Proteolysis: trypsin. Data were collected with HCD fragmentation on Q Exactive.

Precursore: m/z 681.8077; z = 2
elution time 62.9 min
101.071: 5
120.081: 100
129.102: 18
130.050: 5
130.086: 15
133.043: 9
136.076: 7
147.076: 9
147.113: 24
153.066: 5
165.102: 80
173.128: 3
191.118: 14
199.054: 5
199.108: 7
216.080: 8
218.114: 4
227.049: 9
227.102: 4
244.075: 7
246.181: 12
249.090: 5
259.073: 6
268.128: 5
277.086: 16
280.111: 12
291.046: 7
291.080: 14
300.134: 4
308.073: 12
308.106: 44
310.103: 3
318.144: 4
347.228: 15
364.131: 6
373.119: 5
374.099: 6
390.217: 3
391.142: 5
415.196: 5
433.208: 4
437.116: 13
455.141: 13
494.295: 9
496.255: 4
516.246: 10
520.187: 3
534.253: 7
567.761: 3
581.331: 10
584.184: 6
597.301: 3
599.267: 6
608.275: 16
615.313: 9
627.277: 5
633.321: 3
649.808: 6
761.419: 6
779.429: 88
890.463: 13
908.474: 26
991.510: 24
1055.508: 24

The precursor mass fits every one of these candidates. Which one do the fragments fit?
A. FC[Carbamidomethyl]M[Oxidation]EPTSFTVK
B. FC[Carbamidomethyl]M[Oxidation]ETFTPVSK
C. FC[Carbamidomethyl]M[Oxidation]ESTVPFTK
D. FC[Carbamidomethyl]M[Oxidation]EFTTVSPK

A.

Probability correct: 0.99
Ion assignments: 120.081 = immonium F, 779.429 = y7, 308.106 = b2, 908.474 = y8, 1055.508 = y9, 991.510 = y9-CH4SO, 147.113 = y1, 129.102 = y1-H2O, 277.086 = int. M[Oxidation]E, 608.275 = y10 2+, 347.228 = y3, 130.086 = y1-NH3, 890.463 = y8-H2O, 437.116 = int. C[Carbamidomethyl]M[Oxidation]E, 455.141 = b3, 246.181 = y2, 280.111 = a2, 308.073 = int. C[Carbamidomethyl]M[Oxidation], 581.331 = y5, 494.295 = y4, 133.043 = immonium C(cam), 199.108 = int. PT, 534.253 = int. PTSFT, 649.808 = parent-CH4SO 2+, 761.419 = y7-H2O, 584.184 = b4, 599.267 = y10-H2O 2+, 259.073 = int. M[Oxidation]E-H2O, 391.142 = b3-CH4SO, 249.090 = int. M[Oxidation]E-CO, 227.102 = int. EP, 433.208 = int. PTSF, 390.217 = y7 2+, 633.321 = int. PTSFTV, 520.187 = b4-CH4SO